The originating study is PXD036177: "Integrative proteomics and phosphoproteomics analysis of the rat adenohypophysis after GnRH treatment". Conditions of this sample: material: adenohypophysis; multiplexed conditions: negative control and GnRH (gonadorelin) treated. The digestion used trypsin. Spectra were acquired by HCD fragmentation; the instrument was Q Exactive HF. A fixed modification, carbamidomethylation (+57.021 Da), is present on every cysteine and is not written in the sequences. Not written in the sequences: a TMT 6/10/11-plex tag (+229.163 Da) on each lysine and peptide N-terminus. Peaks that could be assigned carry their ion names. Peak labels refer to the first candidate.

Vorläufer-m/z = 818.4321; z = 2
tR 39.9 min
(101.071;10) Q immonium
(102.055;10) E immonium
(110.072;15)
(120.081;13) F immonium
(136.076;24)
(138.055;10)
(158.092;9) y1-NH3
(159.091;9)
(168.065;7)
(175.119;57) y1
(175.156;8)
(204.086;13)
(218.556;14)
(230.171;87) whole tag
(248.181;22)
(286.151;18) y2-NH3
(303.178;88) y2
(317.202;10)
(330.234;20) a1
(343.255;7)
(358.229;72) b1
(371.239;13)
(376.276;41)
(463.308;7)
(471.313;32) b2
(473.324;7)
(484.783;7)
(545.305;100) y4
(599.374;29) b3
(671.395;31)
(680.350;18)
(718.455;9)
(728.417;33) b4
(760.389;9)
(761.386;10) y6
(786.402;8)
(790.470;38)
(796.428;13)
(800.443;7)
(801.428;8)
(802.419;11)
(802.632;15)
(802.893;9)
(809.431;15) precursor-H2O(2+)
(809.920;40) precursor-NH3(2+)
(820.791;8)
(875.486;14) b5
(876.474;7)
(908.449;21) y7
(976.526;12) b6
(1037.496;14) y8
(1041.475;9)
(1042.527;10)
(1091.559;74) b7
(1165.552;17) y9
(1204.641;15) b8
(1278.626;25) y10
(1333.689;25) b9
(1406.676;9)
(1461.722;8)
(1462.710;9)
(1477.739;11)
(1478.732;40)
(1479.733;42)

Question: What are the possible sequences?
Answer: QLQEFTDLEQR
Estimated probability: 0.99

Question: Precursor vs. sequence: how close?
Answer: Calculated m/z 818.4306 implies an error of +1.8 ppm.

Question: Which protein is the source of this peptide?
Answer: Protein phosphatase 1 regulatory subunit 37 (Ppp1r37, B2RYF1), residues 102 to 112.

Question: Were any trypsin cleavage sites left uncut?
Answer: No.